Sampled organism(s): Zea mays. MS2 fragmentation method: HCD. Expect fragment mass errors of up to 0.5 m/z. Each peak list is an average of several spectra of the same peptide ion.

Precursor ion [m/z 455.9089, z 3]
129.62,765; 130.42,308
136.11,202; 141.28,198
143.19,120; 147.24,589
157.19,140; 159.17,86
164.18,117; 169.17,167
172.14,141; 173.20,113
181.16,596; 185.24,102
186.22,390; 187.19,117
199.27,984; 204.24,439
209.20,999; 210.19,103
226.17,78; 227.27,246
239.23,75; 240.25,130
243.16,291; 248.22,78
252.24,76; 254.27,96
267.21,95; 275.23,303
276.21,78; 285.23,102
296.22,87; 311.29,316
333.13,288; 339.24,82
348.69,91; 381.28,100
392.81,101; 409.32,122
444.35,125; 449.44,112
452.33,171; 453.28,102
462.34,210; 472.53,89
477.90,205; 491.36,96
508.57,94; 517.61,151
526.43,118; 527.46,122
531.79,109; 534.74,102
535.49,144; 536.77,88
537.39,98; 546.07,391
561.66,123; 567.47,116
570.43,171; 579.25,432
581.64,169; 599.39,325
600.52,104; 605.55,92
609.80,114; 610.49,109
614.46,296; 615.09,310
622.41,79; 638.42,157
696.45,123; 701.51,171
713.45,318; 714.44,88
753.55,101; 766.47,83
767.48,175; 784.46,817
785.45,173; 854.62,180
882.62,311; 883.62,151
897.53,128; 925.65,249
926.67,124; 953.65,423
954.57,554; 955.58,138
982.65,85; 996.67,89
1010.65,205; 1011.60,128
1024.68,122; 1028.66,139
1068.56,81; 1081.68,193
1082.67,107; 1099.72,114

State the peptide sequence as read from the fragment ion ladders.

Charge 3+ and m/z 455.9089 put the neutral mass of the precursor at 1364.705 Da.

y ions: C-terminus first, starting mass water plus a proton (19.018):
y1 147.24: +128.22 = K/Q
y(n) 333.13: +185.89 = a gap that may be W, or A + D, or E + G, or S + V (this step gives no order)
y(n) 462.34: +129.21 = E
y(n) 599.39: +137.05 = H
y(n) 713.45: +114.06 = N
y(n) 784.46: +71.01 = A
y(n) 897.53: +113.07 = L/I
y(n) 954.57: +57.04 = G
y(n) 1068.56: +113.99 = N
Last y ion to whole peptide (MH+): 297.15 = unidentified residues

b series from the N-terminal end, starting value H+ (1.007):
b2 227.27: +226.26 = a gap that may be E + P, or L/I + L/I (this step gives no order)
b(n) 767.48: +540.21 = unidentified residues

The complement of y 1068.56 lies 70.89 from b 227.27: A

Reading, N- to C-terminus: [gap 226.26]ANGLANHE[gap 185.89](K/Q) (unresolved stretches are given as masses). Each L may be isoleucine.

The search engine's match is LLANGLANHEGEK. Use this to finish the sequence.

226.26: LL, 226.168 by calculation
185.89: GE, 186.064 by calculation
Total: 1364.705 Da calculated, 1364.705 Da from the precursor.

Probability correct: 99%
Ion assignments:
ion	m/z
y1 +K	147.24
y3 +GE	333.13
y4 +E	462.34
y5 +H	599.39
y6 +N	713.45
y7 +A	784.46
y7²⁺	392.81
y8 +L	897.53
y8²⁺	449.44
y9 +G	954.57
y9²⁺	477.90
y10 +N	1068.56
y11²⁺ +A	570.43
b2 +LL	227.27
b8	767.48
b10²⁺ +HE	517.61
b11²⁺ +G	546.07
b12²⁺ +E	610.49
b5-NH3	452.33
a2	199.27
y5 M+1	600.52
y6 M+1	714.44
y7 M+1	785.45
y9 M+1	955.58